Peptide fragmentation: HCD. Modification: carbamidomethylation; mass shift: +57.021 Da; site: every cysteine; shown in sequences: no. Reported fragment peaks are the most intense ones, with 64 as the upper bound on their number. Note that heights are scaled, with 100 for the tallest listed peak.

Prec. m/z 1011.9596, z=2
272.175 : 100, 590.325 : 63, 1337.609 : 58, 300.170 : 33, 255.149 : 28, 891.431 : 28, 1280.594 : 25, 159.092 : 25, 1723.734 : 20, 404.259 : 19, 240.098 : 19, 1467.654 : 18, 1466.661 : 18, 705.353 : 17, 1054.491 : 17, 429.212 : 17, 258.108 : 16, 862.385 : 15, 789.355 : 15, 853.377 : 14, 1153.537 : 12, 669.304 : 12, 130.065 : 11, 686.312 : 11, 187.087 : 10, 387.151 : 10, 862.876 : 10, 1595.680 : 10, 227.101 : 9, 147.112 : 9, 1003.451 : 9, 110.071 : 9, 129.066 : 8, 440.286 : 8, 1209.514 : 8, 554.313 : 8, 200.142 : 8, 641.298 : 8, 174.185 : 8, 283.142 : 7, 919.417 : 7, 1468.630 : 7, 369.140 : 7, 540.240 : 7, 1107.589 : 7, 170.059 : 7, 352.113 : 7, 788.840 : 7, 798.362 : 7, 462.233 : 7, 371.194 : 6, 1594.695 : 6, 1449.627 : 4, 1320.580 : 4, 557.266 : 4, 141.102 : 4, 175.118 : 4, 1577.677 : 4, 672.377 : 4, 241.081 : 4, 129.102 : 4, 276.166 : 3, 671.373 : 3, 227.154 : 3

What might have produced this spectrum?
{"WIEQEGPEYWDGETRK": "99%"}

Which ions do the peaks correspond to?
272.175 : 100 a2, 590.325 : 63 y5, 1337.609 : 58 y11, 300.170 : 33 b2, 255.149 : 28 unassigned, 891.431 : 28 y7, 1280.594 : 25 y10, 159.092 : 25 imm W, 1723.734 : 20 y14, 404.259 : 19 y3, 240.098 : 19 int(EQ-H2O), 1467.654 : 18 y12 iso1, 1466.661 : 18 y12, 705.353 : 17 y6, 1054.491 : 17 y8, 429.212 : 17 b3, 258.108 : 16 int(EQ), 862.385 : 15 y14++, 789.355 : 15 y13-NH3++, 853.377 : 14 y14-H2O++, 1153.537 : 12 unassigned, 669.304 : 12 y11++, 130.065 : 11 unassigned, 686.312 : 11 b5, 187.087 : 10 unassigned, 387.151 : 10 int(EQE), 862.876 : 10 unassigned, 1595.680 : 10 unassigned, 227.101 : 9 int(PE), 147.112 : 9 y1, 1003.451 : 9 prec-NH3++, 110.071 : 9 unassigned, 129.066 : 8 unassigned, 440.286 : 8 unassigned, 1209.514 : 8 unassigned, 554.313 : 8 unassigned, 200.142 : 8 unassigned, 641.298 : 8 unassigned, 174.185 : 8 unassigned, 283.142 : 7 unassigned, 919.417 : 7 unassigned, 1468.630 : 7 unassigned, 369.140 : 7 int(EQE-H2O), 540.240 : 7 b4-NH3, 1107.589 : 7 unassigned, 170.059 : 7 unassigned, 352.113 : 7 unassigned, 788.840 : 7 y13-H2O++, 798.362 : 7 unassigned, 462.233 : 7 unassigned, 371.194 : 6 int(IEQ), 1594.695 : 6 y13, 1449.627 : 4 y12-NH3, 1320.580 : 4 y11-NH3, 557.266 : 4 b4, 141.102 : 4 unassigned, 175.118 : 4 unassigned, 1577.677 : 4 y13-NH3, 672.377 : 4 unassigned, 241.081 : 4 unassigned, 129.102 : 4 y1-H2O, 276.166 : 3 unassigned, 671.373 : 3 unassigned, 227.154 : 3 unassigned

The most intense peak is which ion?
The peak at m/z 272.175 is a2: the first 2 residues (WI), charge 1+, minus CO.

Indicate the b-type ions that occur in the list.
b2, b3, b4 and b5.

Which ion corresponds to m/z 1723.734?
m/z 1723.734 represents y14, namely the last 14 residues (EQEGPEYWDGETRK), charge 1+.

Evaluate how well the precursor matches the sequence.
Using the theoretical m/z of 1011.9632, one obtains an error of -3.6 ppm.